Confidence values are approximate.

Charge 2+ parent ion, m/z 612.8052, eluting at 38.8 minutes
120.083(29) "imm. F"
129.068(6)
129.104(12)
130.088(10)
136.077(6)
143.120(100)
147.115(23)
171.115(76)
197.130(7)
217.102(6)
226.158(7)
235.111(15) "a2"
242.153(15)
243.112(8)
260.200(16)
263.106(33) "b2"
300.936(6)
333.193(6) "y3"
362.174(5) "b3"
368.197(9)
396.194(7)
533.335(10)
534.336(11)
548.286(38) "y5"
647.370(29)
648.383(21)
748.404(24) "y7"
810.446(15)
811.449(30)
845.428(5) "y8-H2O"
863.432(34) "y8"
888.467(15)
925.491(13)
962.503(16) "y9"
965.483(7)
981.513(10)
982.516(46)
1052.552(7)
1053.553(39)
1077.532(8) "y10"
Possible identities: {"FDVDTVSQTGR": "confident, 99%"}
Precursor mass error: +14.4 ppm
Cleavages seen: 6 of 10
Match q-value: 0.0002
Protein match: DNA gyrase subunit A (gyrA, A0AAW9K1X2)
Protein's organism: Carnobacterium maltaromaticum
Observed mass: 1223.596 Da
Order taken from the database: T5-V6, S7-Q8, T9-R11

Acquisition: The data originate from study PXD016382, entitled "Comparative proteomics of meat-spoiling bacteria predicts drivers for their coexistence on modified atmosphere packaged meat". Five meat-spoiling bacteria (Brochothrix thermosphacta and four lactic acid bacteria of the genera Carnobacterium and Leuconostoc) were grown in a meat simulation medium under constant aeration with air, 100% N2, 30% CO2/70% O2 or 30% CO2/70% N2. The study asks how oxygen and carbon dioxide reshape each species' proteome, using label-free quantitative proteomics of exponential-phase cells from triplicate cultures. Experimental condition: material: bacterial cells; medium: meat simulation medium; time: exponential growth phase. Proteins were subjected to digestion with trypsin. Instrument = Q Exactive HF-X; fragmentation = HCD.